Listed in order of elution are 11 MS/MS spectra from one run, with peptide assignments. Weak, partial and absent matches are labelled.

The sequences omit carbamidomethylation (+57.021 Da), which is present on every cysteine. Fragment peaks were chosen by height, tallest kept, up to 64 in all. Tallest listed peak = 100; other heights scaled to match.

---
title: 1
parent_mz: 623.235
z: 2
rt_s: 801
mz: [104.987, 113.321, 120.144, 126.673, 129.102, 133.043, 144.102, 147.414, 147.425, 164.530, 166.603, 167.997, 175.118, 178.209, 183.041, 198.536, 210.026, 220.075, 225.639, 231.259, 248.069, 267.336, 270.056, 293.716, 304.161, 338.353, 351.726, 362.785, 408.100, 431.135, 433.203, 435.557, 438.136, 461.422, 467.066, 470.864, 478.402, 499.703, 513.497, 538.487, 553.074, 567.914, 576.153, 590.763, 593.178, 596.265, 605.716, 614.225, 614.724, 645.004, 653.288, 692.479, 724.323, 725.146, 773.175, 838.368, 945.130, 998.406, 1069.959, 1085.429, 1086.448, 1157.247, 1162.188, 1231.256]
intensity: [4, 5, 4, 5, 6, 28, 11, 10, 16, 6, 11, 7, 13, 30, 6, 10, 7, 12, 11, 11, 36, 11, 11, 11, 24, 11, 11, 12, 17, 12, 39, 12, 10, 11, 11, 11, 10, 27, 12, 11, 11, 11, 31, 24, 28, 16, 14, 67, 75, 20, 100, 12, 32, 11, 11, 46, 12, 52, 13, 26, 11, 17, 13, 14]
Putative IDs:
* CSCNAGYEER (confidence 99%)
Molecular formula: C47H72N16O20S2 | Monoisotopic mass: 1244.4550 Da | Matched intensity: 56% | Neutral mass: 1244.455 Da
Peak labels: 133.043 = a1, 175.118 = y1, 220.075 = a2, 248.069 = b2, 304.161 = y2, 408.100 = b3, 433.203 = y3, 499.703 = y8^2, 576.153 = b5-17, 593.178 = b5, 596.265 = y4, 614.225 = parent-18^2, 614.724 = parent-17^2, 653.288 = y5, 724.323 = y6, 838.368 = y7, 998.406 = y8, 1085.429 = y9

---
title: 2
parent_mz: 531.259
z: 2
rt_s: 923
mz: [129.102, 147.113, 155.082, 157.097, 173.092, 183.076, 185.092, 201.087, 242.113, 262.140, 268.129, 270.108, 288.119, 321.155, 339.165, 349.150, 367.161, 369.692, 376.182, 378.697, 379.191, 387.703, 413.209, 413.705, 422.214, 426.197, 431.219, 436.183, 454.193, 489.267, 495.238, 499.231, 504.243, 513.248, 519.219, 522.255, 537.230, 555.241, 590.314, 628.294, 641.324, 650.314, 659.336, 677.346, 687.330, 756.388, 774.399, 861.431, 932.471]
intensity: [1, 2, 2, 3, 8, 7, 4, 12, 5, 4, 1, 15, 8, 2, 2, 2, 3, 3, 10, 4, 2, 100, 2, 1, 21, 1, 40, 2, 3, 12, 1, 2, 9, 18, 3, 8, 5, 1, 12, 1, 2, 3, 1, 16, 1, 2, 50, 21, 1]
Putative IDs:
* EASPSTLNDK (confidence 99%)
Molecular formula: C43H72N12O19 | Monoisotopic mass: 1060.5037 Da | Matched intensity: 85% | Neutral mass: 1060.503 Da
Peak labels: 129.102 = y1-18, 147.113 = y1, 157.097 = int. SP-28, 173.092 = a2, 183.076 = b2-18, 185.092 = int. SP, 201.087 = b2, 262.140 = y2, 270.108 = b3-18, 288.119 = b3, 367.161 = b4-18, 376.182 = y3, 378.697 = y7-18^2, 379.191 = y7-17^2, 387.703 = y7^2, 422.214 = y8-18^2, 431.219 = y8^2, 454.193 = b5-18, 489.267 = y4, 522.255 = parent-18^2, 555.241 = b6-18, 590.314 = y5, 628.294 = int. PSTLND, 659.336 = y6-18, 677.346 = y6, 756.388 = y7-18, 774.399 = y7, 861.431 = y8, 932.471 = y9

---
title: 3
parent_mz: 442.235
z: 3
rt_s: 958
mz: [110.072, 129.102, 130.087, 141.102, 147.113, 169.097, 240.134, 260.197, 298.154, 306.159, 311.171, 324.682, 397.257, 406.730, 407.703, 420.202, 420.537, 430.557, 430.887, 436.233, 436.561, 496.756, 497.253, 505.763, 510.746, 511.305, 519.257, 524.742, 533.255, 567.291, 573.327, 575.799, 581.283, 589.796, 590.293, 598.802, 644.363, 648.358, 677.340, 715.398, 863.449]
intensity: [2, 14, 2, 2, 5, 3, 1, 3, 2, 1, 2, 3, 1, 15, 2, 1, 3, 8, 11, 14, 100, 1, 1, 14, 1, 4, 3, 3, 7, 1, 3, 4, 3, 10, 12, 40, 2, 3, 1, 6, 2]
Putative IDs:
* KWFSQHNHLK (confidence 99%)
Molecular formula: C62H89N19O14 | Monoisotopic mass: 1323.6836 Da | Matched intensity: 77% | Neutral mass: 1323.683 Da
Peak labels: 110.072 = Imm-H, 129.102 = y1-18, 130.087 = y1-17, 147.113 = y1, 260.197 = y2, 298.154 = b2-17, 324.682 = y5^2, 397.257 = y3, 407.703 = b6^2, 436.233 = parent-18^3, 436.561 = parent-17^3, 496.756 = y8-18^2, 497.253 = y8-17^2, 505.763 = y8^2, 524.742 = b8-17^2, 533.255 = b8^2, 581.283 = b9-17^2, 589.796 = b9^2, 590.293 = y9-17^2, 598.802 = y9^2, 648.358 = y5, 677.340 = b5, 863.449 = y7

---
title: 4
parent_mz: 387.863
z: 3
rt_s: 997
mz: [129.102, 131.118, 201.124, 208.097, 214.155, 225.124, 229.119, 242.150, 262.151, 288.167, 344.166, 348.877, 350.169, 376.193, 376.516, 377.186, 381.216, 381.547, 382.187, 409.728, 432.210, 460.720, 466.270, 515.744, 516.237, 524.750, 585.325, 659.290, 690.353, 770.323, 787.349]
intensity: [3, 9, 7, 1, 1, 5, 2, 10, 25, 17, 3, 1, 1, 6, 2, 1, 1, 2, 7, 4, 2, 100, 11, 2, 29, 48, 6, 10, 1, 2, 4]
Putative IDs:
* LQGGRWSDSR (confidence 90%)
Molecular formula: C48H76N18O16 | Monoisotopic mass: 1160.5687 Da | Matched intensity: 71% | Neutral mass: 1160.567 Da
Peak labels: 214.155 = a2, 225.124 = b2-17, 242.150 = b2, 262.151 = y2, 350.169 = y9^3, 382.187 = parent-17^3, 432.210 = y7^2, 460.720 = y8^2, 515.744 = y9-18^2, 516.237 = y9-17^2, 524.750 = y9^2

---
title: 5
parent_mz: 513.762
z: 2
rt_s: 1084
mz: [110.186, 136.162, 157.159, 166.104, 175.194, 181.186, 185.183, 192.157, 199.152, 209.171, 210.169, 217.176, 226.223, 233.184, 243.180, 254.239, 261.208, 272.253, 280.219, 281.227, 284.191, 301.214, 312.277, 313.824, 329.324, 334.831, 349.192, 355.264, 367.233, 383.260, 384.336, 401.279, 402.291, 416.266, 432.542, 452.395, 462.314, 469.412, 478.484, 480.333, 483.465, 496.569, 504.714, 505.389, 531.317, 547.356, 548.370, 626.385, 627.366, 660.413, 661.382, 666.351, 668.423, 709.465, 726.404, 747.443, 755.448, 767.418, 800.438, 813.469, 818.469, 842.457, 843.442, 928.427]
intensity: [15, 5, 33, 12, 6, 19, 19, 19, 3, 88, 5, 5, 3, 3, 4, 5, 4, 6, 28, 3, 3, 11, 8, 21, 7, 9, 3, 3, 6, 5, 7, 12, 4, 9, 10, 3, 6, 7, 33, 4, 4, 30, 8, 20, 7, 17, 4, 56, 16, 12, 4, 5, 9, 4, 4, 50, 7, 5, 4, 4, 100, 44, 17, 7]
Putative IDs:
* AHASLMSPGR (confidence 60%)
Neutral mass: 1025.509 Da
Peak labels: nothing assigned

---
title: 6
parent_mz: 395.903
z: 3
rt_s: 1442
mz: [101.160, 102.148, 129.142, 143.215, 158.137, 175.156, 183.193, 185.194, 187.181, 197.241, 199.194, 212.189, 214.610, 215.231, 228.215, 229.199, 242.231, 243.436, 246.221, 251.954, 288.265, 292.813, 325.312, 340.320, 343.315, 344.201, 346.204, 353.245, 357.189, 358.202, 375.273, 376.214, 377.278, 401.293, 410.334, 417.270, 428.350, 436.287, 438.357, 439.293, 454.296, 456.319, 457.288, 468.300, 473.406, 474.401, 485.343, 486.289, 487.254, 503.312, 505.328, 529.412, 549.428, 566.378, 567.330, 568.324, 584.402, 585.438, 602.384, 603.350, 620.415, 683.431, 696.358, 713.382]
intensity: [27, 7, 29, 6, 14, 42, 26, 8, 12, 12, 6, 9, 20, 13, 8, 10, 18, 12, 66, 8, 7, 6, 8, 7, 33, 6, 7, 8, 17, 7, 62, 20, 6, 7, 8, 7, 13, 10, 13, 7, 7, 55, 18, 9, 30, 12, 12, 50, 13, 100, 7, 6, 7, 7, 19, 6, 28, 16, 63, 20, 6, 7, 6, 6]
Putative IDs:
* KLTIQVQEAR (confidence 60%)
Neutral mass: 1184.687 Da
Peak labels: 357.189 = y3-18, 439.293 = b4-17, 456.319 = b4

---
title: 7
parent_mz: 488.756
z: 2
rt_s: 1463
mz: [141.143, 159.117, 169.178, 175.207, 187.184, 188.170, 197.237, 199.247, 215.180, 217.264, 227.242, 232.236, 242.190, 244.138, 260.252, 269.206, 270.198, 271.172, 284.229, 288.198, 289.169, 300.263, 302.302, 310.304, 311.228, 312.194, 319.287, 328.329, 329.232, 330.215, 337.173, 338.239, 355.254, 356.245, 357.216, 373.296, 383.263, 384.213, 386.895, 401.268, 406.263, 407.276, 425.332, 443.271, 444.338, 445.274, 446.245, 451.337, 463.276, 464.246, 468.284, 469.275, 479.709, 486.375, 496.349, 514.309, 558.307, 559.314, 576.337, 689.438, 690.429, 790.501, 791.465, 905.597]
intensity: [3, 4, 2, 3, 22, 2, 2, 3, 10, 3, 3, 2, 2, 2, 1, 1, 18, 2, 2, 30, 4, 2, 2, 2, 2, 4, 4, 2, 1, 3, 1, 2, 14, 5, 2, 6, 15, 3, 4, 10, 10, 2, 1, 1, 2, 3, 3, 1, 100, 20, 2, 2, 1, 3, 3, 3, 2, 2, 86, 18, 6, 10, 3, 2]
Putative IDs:
* ADTLLGSSGR (confidence 60%)
Neutral mass: 975.497 Da
Peak labels: 558.307 = y6-18

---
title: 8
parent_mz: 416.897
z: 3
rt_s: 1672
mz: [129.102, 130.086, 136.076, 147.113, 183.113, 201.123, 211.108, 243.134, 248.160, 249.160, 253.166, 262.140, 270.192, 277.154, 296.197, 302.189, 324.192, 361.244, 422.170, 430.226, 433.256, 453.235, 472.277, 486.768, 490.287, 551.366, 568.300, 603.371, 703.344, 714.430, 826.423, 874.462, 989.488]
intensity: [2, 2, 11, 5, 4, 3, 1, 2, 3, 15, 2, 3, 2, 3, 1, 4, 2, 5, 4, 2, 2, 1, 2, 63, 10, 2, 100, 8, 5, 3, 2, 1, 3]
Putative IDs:
* IYLRPAICDK (confidence 99%)
Molecular formula: C56H93N15O15S | Monoisotopic mass: 1247.6696 Da | Matched intensity: 79% | Neutral mass: 1247.669 Da
Peak labels: 129.102 = y1-18, 130.086 = y1-17, 136.076 = Imm-Y, 147.113 = y1, 249.160 = a2, 262.140 = y2, 270.192 = int. LR, 277.154 = b2, 422.170 = y3, 430.226 = y7^2, 433.256 = int. YLR, 486.768 = y8^2, 568.300 = y9^2, 703.344 = y6, 714.430 = b6

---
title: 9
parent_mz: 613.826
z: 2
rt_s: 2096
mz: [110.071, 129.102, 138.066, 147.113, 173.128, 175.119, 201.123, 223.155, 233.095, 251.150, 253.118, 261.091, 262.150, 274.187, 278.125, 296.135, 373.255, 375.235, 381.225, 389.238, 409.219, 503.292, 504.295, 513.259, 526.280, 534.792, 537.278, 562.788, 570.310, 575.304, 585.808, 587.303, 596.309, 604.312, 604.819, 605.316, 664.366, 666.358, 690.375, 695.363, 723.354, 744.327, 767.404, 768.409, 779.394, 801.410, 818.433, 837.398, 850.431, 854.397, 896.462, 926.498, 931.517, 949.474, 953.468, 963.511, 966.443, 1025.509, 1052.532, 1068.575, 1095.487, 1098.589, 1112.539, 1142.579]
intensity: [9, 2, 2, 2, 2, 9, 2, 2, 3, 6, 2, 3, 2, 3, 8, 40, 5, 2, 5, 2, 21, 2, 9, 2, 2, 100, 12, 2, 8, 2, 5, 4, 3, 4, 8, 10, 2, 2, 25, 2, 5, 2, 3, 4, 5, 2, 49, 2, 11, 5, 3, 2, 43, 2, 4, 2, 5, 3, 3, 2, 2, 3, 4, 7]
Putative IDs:
* SAHLQWMVVR (confidence 99%)
Molecular formula: C55H87N17O13S | Monoisotopic mass: 1225.6390 Da | Matched intensity: 79% | Neutral mass: 1225.637 Da
Peak labels: 110.071 = Imm-H, 175.119 = y1, 223.155 = int. HL-28, 251.150 = int. HL, 274.187 = y2, 278.125 = b3-18, 296.135 = b3, 373.255 = y3, 381.225 = a4, 409.219 = b4, 504.295 = y4, 526.280 = y8-17^2, 534.792 = y8^2, 537.278 = b5, 570.310 = y9^2, 604.819 = parent-18^2, 605.316 = parent-17^2, 690.375 = y5, 695.363 = a6, 723.354 = b6, 801.410 = y6-17, 818.433 = y6, 854.397 = b7, 931.517 = y7, 953.468 = b8, 1052.532 = b9, 1068.575 = y8

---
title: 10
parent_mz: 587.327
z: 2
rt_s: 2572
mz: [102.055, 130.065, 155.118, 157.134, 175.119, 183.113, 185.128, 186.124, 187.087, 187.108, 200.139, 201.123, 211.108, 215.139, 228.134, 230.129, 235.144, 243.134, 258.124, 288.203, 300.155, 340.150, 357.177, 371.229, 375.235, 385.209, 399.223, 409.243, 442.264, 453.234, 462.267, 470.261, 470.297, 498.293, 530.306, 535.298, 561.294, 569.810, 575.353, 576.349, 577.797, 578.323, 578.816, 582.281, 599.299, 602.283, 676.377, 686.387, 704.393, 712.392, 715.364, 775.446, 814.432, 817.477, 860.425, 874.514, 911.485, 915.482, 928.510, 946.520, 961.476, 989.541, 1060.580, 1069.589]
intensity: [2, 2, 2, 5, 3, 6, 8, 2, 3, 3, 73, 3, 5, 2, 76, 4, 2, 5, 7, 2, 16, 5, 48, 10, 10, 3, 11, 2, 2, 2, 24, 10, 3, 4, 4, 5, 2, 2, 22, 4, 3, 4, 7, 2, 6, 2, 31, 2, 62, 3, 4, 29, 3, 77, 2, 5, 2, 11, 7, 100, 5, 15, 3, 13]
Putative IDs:
* NLEIELSSLR (confidence 99%)
Molecular formula: C50H88N14O18 | Monoisotopic mass: 1172.6401 Da | Matched intensity: 72% | Neutral mass: 1172.639 Da
Peak labels: 102.055 = Imm-E, 175.119 = y1, 183.113 = int. LS-18, 200.139 = a2, 201.123 = int. LS, 211.108 = b2-17, 215.139 = int. LE-28, 228.134 = b2, 243.134 = int. LE, 288.203 = y2, 340.150 = b3-17, 357.177 = b3, 375.235 = y3, 409.243 = y7^2, 442.264 = a4, 453.234 = b4-17, 462.267 = y4, 470.261 = b4, 530.306 = y9^2, 575.353 = y5, 578.323 = parent-18^2, 578.816 = parent-17^2, 582.281 = b5-17, 599.299 = b5, 686.387 = y6-18, 704.393 = y6, 712.392 = b6, 817.477 = y7, 928.510 = y8-18, 946.520 = y8

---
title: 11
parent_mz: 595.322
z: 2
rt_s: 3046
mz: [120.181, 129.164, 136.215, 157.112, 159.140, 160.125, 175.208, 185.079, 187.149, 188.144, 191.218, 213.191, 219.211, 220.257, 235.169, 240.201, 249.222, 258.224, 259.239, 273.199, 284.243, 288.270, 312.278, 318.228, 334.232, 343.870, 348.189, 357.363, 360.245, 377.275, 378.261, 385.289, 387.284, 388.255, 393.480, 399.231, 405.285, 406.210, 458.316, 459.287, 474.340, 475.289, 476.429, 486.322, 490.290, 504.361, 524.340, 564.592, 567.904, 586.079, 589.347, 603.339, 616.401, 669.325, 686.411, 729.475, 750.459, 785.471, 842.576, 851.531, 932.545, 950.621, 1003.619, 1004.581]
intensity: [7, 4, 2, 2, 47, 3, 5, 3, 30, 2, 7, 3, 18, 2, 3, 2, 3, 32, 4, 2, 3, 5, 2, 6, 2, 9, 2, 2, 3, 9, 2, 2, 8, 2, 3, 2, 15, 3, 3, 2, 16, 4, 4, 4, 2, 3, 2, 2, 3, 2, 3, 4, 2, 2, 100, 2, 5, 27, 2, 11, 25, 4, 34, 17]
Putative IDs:
* SVAFVPDWLR (confidence 60%)
Neutral mass: 1188.629 Da
Peak labels: 669.325 = y5-17

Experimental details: Conditions of this sample: run type: standard. The experiment used HCD for fragmentation. These are synthetic peptides, not a digest.